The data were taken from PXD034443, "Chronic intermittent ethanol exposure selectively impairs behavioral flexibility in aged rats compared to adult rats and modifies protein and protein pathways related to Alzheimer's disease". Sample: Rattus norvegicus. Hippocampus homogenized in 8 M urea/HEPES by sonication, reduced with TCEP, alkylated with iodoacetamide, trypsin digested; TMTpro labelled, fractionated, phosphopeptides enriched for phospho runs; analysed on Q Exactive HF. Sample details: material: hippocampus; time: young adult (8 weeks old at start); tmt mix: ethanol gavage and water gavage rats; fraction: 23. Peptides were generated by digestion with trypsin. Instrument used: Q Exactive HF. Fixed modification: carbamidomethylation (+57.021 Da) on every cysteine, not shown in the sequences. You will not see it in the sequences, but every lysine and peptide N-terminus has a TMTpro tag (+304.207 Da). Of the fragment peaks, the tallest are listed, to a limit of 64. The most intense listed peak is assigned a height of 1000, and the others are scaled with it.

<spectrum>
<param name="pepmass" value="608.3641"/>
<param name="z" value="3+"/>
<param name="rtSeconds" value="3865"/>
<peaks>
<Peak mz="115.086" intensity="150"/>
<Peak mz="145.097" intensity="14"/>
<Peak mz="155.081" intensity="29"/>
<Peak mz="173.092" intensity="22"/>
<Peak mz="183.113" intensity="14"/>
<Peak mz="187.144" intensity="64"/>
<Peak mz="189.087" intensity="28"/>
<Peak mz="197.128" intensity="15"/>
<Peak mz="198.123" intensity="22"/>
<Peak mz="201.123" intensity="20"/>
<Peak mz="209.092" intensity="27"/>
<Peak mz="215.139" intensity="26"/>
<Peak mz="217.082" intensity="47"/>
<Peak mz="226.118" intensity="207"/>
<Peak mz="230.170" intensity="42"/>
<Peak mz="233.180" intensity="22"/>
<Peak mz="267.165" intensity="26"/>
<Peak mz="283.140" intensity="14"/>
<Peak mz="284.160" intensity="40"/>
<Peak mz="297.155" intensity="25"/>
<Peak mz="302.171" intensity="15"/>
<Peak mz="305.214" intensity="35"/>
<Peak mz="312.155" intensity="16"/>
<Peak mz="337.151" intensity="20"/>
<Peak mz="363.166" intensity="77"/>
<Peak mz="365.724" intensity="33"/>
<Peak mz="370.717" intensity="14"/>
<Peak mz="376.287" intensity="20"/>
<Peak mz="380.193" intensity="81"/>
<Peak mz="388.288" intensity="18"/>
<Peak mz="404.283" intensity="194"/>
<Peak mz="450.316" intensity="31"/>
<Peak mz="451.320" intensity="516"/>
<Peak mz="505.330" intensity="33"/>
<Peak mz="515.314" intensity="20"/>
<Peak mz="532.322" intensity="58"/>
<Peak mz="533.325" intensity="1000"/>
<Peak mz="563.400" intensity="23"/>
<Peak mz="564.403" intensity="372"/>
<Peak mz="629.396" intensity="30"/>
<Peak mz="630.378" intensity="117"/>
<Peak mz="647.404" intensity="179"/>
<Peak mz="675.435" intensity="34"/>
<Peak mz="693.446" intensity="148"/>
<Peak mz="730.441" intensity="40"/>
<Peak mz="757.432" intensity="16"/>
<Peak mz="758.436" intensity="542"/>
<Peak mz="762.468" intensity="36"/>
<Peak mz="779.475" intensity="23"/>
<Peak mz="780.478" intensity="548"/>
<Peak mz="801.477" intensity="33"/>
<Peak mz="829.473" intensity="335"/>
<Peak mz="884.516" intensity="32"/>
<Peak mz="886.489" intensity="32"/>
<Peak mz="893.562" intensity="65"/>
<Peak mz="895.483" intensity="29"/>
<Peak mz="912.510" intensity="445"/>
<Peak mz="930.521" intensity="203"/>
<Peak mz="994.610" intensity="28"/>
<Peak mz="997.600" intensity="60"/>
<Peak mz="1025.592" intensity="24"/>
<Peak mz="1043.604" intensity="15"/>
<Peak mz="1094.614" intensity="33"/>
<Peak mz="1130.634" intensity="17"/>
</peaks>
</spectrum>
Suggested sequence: VEPQATISEIK
Reliability: confident, 99%
Monoisotopic mass: 1822.0697 Da | Error: +0.4 ppm | Intensity explained: 83% | Source protein: Very-long-chain enoyl-CoA reductase (Tecr, Q64232) | Location: 23-33 | Precursor neutral mass: 1822.070 Da | Stretches of unproven order: none
Marked peaks:
int(AT-CO): 145.097
int(AT-H2O): 155.081
int(AT): 173.092
int(IS-H2O): 183.113
int(TI-CO): 187.144
int(SE-CO): 189.087
int(TI-H2O): 197.128
int(PQ-CO): 198.123
int(IS): 201.123
int(TI): 215.139
int(SE): 217.082
int(PQ): 226.118
int(TIS-H2O): 284.160
int(PQA): 297.155
int(TIS): 302.171
cleaved tag: 305.214
a1: 376.287
b1: 404.283
y1: 451.320
a2: 505.330
b2-H2O: 515.314
b2: 533.325
y2: 564.403
b3: 630.378
y3-H2O: 675.435
y3: 693.446
a4: 730.441
b4: 758.436
y4-H2O: 762.468
y4: 780.478
a5: 801.477
b5: 829.473
y5: 893.562
b6-H2O: 912.510
b6: 930.521
y6: 994.610
b7-H2O: 1025.592
b7: 1043.604
b8: 1130.634